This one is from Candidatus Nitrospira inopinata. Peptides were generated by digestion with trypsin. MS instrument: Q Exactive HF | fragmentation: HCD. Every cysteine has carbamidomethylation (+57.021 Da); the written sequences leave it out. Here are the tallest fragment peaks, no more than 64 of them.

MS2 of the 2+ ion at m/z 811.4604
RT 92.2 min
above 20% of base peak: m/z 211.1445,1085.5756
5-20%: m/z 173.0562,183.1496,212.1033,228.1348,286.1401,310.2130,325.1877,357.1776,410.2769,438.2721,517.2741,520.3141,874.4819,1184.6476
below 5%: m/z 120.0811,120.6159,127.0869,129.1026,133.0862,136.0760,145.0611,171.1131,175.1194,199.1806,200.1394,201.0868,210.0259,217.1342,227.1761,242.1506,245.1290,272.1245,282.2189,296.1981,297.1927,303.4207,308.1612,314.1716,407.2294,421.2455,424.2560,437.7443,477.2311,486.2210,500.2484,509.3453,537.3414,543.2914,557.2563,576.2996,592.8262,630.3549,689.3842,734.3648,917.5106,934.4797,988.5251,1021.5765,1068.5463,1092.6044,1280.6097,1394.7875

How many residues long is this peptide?
15 amino acid residues.

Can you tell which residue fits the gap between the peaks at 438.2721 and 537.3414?
It works out to 99.0693, which fits valine (V) (residue mass 99.0684).

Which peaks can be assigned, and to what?
120.08 immonium F; 175.12 y1; 183.15 internal PL-CO; 200.14 a2; 211.14 internal PL; 212.10 internal NP; 217.13 internal PF-CO; 228.13 b2; 245.13 internal PF; 297.19 a3; 308.16 b3-NH3; 310.21 internal PLV; 325.19 b3; 410.28 a4; 421.25 b4-NH3; 424.26 internal NPLV; 437.74 y8++; 438.27 b4; 500.25 y5-NH3; 509.35 a5; 517.27 y5; 520.31 b5-NH3; 537.34 b5; 543.29 y10++; 592.83 y11++; 630.35 y6; 689.38 y13-NH3++; 874.48 y8; 988.53 y9; 1068.55 y10-NH3; 1085.58 y10; 1184.65 y11; 1394.79 y13

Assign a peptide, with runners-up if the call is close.
LNPLVPNPFLPASSR [high]

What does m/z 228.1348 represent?
Ion b2 is the peak at m/z 228.1348: the first 2 residues (LN), charge 1+.